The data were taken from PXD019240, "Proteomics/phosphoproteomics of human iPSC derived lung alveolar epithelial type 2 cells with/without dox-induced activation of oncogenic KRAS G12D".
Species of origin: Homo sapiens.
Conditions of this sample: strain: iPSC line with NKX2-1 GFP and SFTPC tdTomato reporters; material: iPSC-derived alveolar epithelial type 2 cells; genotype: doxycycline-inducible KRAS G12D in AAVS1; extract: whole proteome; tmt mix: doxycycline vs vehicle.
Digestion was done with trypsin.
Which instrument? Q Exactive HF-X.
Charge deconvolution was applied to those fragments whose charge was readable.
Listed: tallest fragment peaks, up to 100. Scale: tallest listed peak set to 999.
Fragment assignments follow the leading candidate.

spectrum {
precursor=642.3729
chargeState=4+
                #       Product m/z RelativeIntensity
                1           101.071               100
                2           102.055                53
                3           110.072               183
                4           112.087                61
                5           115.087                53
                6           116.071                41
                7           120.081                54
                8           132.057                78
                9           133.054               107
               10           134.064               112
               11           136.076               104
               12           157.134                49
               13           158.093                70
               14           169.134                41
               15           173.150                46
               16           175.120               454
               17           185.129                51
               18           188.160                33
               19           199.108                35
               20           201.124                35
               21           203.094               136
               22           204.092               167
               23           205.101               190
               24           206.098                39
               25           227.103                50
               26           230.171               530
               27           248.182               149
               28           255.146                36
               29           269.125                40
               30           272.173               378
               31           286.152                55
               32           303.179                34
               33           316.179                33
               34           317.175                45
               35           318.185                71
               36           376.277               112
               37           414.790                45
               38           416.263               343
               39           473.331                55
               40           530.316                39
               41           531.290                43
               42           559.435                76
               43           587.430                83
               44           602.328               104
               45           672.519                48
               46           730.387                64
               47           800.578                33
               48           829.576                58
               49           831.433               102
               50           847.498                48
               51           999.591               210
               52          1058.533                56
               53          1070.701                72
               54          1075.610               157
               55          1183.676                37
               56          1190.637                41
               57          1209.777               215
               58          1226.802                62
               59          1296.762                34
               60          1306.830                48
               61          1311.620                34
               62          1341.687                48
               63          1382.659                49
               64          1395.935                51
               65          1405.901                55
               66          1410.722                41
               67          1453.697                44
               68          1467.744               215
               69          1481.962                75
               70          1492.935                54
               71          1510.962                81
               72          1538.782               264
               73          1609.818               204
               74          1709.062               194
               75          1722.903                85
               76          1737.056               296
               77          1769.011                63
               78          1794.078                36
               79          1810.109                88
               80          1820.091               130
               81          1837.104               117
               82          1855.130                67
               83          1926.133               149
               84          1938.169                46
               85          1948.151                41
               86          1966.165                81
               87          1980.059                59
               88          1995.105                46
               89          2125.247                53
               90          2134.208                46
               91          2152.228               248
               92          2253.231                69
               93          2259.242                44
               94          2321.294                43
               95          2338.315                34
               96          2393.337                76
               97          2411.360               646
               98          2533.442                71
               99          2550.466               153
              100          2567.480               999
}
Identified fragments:
ion	m/z
y1	175.120
y2	303.179
y3	416.263
y4	531.290
y5	602.328
y6	730.387
y7	831.433
y17	1980.059
b1	587.430
b3^2	414.790
b5	1070.701
b6	1226.802
b12	1837.104
y1-NH3	158.093
y2-NH3	286.152
b6-NH3	1209.777
b7-NH3	1306.830
b8-NH3	1405.901
b9-NH3	1492.935
b15-NH3	2134.208
a1	559.435
a2	672.519
a3	800.578
imm(Q)	101.071
imm(E)	102.055
imm(R-NH3)	112.087
whole tag	230.171
Rank 1: [+229.1629]-K[+229.1629]LQLERPVSPETQADLQR, probability 99%
PTMs: a TMT 6/10/11-plex tag on the N-terminus and a TMT 6/10/11-plex tag on K1 | Formula: C106[13C]8H194N30[15N]2O34 | Calculated mass: 2565.4644 Da | Intensity explained: 27% | Bond coverage: 11 of 17 | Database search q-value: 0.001 | Order taken from the database: L2-Q3, L4-E5, P7-E11